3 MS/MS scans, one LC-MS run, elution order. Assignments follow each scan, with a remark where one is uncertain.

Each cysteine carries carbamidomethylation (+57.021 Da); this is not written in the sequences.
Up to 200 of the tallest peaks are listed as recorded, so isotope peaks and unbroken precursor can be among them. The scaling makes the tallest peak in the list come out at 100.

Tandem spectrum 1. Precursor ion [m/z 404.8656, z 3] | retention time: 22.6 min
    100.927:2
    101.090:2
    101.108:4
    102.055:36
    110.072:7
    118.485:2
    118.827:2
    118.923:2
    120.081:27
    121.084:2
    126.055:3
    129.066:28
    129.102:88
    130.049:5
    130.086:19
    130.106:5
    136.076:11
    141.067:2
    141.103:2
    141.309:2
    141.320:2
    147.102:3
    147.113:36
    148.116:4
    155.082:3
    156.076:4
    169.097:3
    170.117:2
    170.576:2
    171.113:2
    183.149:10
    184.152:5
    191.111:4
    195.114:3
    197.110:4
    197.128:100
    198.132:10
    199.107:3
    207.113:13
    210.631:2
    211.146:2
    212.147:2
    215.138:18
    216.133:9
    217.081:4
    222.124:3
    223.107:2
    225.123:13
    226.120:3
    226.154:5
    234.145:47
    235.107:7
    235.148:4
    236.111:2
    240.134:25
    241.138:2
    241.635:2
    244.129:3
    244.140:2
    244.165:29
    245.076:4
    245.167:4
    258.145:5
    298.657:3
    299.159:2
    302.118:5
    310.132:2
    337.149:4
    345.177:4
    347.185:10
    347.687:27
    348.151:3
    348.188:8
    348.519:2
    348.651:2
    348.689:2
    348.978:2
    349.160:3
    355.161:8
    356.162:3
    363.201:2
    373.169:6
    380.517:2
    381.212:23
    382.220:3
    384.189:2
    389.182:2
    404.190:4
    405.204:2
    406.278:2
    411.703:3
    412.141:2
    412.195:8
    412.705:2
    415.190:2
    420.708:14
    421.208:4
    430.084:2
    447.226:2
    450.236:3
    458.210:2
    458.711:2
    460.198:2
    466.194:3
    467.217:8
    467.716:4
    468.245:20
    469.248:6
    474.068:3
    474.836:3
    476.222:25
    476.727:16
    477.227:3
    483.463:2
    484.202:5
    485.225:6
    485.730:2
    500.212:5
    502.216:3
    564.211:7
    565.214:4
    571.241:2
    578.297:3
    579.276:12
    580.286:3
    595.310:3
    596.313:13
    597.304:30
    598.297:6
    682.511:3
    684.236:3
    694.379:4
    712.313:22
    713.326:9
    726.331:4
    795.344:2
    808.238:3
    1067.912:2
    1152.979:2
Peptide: EIEKDESFSK selected as M+1 50%; ELEKDESFSK selected as M+1 50%
The sequence fits with Ile and with Leu.
Observed mass: 1211.575 Da (M+1 peak)
Annotation (best match): 147.113 is y1; 234.145 is y2; 381.212 is y3; 191.111 is y3++; 468.245 is y4; 712.313 is y6; 420.708 is y7++; 485.225 is y8++; 129.102 is y1-H2O; 130.086 is y1-NH3; 216.133 is y2-H2O; 363.201 is y3-H2O; 450.236 is y4-H2O; 579.276 is y5-H2O; 348.151 is y6-NH3++; 411.703 is y7-H2O++; 412.195 is y7-NH3++; 476.222 is y8-H2O++; 225.123 is b2-H2O; 241.635 is b4-H2O++; 726.331 is b6-H2O; 102.055 is a1; 215.138 is a2; 355.161 is internal EKD-H2O; 373.169 is internal EKD; 502.216 is internal EKDE; 101.108 is immonium K; 120.081 is immonium F; 121.084 is immonium F isotope; 130.106 is y1-H2O isotope; 148.116 is y1 isotope; 235.148 is y2 isotope; 348.651 is y6-NH3++ isotope; 356.162 is internal EKD-H2O isotope; 382.220 is y3 isotope; 421.208 is y7++ isotope; 469.248 is y4 isotope; 476.727 is y8-H2O++ isotope; 477.227 is y8-H2O++ 2nd isotope; 485.730 is y8++ isotope

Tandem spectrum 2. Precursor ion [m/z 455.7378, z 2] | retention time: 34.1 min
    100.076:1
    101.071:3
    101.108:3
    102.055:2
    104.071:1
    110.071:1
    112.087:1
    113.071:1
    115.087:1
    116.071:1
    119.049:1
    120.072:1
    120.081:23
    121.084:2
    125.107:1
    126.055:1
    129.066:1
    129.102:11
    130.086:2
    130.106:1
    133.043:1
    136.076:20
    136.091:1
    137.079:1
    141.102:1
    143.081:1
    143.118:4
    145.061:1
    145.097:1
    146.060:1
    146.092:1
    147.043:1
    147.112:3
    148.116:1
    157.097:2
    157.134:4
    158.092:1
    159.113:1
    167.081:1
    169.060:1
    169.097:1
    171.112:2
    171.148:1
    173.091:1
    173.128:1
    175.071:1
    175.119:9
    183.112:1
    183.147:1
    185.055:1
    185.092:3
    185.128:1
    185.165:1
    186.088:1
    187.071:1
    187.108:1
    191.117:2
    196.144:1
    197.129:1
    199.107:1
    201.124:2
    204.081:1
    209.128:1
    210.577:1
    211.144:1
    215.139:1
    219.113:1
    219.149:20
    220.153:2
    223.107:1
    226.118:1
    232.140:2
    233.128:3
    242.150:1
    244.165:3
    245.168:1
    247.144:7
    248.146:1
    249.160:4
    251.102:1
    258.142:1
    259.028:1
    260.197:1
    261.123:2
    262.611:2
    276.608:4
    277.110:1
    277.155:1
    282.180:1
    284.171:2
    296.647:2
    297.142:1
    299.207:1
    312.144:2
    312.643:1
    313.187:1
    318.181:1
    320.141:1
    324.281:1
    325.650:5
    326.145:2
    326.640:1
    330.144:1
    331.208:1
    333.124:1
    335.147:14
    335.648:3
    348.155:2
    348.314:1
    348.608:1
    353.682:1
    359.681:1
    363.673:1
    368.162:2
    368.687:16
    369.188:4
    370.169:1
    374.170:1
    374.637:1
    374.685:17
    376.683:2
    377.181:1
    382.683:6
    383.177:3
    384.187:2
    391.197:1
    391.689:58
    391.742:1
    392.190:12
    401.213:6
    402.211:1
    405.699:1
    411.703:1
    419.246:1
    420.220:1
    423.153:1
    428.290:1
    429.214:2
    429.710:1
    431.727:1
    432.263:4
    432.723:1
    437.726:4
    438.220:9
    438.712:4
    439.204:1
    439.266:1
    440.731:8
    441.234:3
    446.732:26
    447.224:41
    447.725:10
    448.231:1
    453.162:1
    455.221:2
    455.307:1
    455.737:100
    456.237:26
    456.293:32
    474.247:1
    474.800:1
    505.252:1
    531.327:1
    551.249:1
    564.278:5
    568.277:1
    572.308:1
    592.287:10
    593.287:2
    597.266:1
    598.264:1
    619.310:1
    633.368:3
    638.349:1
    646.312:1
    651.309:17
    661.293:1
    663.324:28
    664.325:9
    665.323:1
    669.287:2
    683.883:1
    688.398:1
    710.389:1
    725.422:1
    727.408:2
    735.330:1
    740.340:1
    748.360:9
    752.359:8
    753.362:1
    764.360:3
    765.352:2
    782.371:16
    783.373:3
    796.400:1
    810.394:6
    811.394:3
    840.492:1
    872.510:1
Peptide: VFACTVGR selected as M+1 99%
Formula: C39H64N12O11S; Calculated monoisotopic mass: 908.4538 Da; Backbone bonds with an ion: 6 of 7; Protein's organism: Marchantia polymorpha; Observed mass: 909.461 Da (M+1 peak); Residues whose order the peaks leave open: C4-T5
Annotation: 175.119 is y1; 232.140 is y2; 331.208 is y3; 592.287 is y5; 296.647 is y5++; 663.324 is y6; 810.394 is y7; 405.699 is y7++; 247.144 is b2; 318.181 is b3; 158.092 is y1-NH3; 219.149 is a2; 258.142 is internal TVG; 333.124 is internal ACT; 112.087 is immonium R-NH3; 120.081 is immonium F; 133.043 is immonium C(cam); 121.084 is immonium F isotope; 220.153 is a2 isotope; 248.146 is b2 isotope; 593.287 is y5 isotope; 664.325 is y6 isotope; 665.323 is y6 2nd isotope; 811.394 is y7 isotope

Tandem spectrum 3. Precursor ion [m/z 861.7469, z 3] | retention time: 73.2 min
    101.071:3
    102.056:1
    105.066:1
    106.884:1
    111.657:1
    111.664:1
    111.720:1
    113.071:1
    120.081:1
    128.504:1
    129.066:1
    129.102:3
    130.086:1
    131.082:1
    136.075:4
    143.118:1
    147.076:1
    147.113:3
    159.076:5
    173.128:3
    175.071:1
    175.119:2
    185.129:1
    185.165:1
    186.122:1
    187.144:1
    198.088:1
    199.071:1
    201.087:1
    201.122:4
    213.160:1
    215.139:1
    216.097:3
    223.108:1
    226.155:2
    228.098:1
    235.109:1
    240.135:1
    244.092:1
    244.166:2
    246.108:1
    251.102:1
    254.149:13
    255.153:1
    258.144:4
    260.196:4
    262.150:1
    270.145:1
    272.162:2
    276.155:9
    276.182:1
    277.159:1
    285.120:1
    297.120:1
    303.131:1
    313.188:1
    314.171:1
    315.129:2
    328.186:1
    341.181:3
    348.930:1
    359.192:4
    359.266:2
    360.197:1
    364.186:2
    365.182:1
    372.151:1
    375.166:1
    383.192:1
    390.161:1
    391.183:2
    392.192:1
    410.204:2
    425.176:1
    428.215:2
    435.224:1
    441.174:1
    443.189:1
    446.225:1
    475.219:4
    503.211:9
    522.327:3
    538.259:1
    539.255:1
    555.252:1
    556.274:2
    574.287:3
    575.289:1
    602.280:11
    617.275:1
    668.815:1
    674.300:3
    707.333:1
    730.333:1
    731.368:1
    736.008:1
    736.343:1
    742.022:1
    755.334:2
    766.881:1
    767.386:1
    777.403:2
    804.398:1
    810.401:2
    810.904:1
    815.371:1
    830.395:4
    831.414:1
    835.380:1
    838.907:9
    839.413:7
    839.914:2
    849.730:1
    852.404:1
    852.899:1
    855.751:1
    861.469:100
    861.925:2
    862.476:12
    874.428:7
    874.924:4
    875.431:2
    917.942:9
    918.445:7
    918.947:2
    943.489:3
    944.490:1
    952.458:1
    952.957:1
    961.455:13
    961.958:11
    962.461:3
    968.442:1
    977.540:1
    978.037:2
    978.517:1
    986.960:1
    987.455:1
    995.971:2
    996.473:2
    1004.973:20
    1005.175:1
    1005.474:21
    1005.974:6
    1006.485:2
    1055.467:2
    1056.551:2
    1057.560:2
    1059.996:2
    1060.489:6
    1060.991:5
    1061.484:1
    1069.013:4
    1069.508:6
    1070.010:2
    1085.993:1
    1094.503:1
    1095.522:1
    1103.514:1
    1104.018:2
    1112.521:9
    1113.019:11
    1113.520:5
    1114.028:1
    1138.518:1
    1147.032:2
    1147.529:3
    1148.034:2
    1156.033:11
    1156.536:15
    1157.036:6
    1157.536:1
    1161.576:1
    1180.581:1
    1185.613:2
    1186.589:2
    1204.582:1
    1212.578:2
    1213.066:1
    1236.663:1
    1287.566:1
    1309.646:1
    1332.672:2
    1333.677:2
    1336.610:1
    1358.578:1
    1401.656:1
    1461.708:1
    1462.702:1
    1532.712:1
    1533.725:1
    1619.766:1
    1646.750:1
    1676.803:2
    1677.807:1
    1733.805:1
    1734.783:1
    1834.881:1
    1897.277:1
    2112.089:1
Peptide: GTLSSQSSSAGSAEFEIIRGPEDEK selected as M+1 99%
Formula: C107H172N30O44; Calculated monoisotopic mass: 2581.2144 Da; Backbone bonds with an ion: 22 of 24; Protein's organism: Marchantia polymorpha; Observed mass: 2582.219 Da (M+1 peak); Residues whose order the peaks leave open: G1-T2, P21-E22
Annotation: 147.113 is y1; 276.155 is y2; 391.183 is y3; 617.275 is y5; 674.300 is y6; 830.395 is y7; 943.489 is y8; 1056.551 is y9; 1185.613 is y10; 1332.672 is y11; 1461.708 is y12; 731.368 is y12++; 766.881 is y13++; 1619.766 is y14; 810.401 is y14++; 1676.803 is y15; 838.907 is y15++; 874.428 is y16++; 1834.881 is y17; 917.942 is y17++; 961.455 is y18++; 1004.973 is y19++; 1069.013 is y20++; 1112.521 is y21++; 1156.033 is y22++; 1212.578 is y23++; 159.076 is b2; 272.162 is b3; 359.192 is b4; 446.225 is b5; 574.287 is b6; 835.380 is b9; 129.102 is y1-H2O; 130.086 is y1-NH3; 258.144 is y2-H2O; 952.458 is y18-H2O++; 995.971 is y19-H2O++; 996.473 is y19-NH3++; 1059.996 is y20-H2O++; 1060.489 is y20-NH3++; 1147.032 is y22-H2O++; 1147.529 is y22-NH3++; 254.149 is b3-H2O; 341.181 is b4-H2O; 428.215 is b5-H2O; 556.274 is b6-H2O; 730.333 is b8-H2O; 1103.514 is b13-H2O; 1734.783 is b18-H2O; 131.082 is a2; 244.166 is a3; 855.751 is prec-NH3+++; 129.066 is internal AG; 147.076 is internal SS-CO; 173.128 is internal LS-CO; 175.071 is internal SS; 187.144 is internal TL-CO; 198.088 is internal SQ-H2O; 201.087 is internal AE; 201.122 is internal LS; 215.139 is internal TL; 216.097 is internal SQ; 228.098 is internal SSA-H2O; 246.108 is internal SSA; 285.120 is internal SSQ-H2O; 303.131 is internal SSQ; 390.161 is internal SSQS; 101.071 is immonium Q; 102.056 is immonium E; 120.081 is immonium F; 255.153 is b3-H2O isotope; 277.159 is y2 isotope; 360.197 is b4 isotope; 575.289 is b6 isotope; 767.386 is y13++ isotope; 810.904 is y14++ isotope; 839.413 is y15++ isotope; 839.914 is y15++ 2nd isotope; 874.924 is y16++ isotope; 875.431 is y16++ 2nd isotope; 918.445 is y17++ isotope; 918.947 is y17++ 2nd isotope; 944.490 is y8 isotope; 952.957 is y18-H2O++ isotope; 961.958 is y18++ isotope; 962.461 is y18++ 2nd isotope; 1005.474 is y19++ isotope; 1005.974 is y19++ 2nd isotope; 1057.560 is y9 isotope; 1060.991 is y20-NH3++ isotope; 1061.484 is y20-NH3++ 2nd isotope; 1069.508 is y20++ isotope; 1070.010 is y20++ 2nd isotope; 1113.019 is y21++ isotope; 1113.520 is y21++ 2nd isotope; 1114.028 is y21++ 3rd isotope; 1148.034 is y22-NH3++ isotope; 1156.536 is y22++ isotope; 1157.036 is y22++ 2nd isotope; 1157.536 is y22++ 3rd isotope; 1333.677 is y11 isotope; 1462.702 is y12 isotope; 1677.807 is y15 isotope

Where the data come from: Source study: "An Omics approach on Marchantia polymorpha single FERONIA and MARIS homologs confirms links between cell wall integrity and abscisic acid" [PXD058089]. Organism(s): Marchantia polymorpha. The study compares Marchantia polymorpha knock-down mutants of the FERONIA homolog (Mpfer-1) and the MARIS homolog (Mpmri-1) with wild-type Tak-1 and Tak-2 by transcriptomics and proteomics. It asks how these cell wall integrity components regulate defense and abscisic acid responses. Sample conditions: run type: fraction series; material: thallus with rhizoids; pooled conditions: Tak-1, Tak-2, Mpfer-1, Mpmri-1; extract: strong cation exchange fractionation; fraction: SCX fraction 6. Digested with trypsin. Tandem mass spectra were obtained on Q Exactive Plus by means of HCD fragmentation.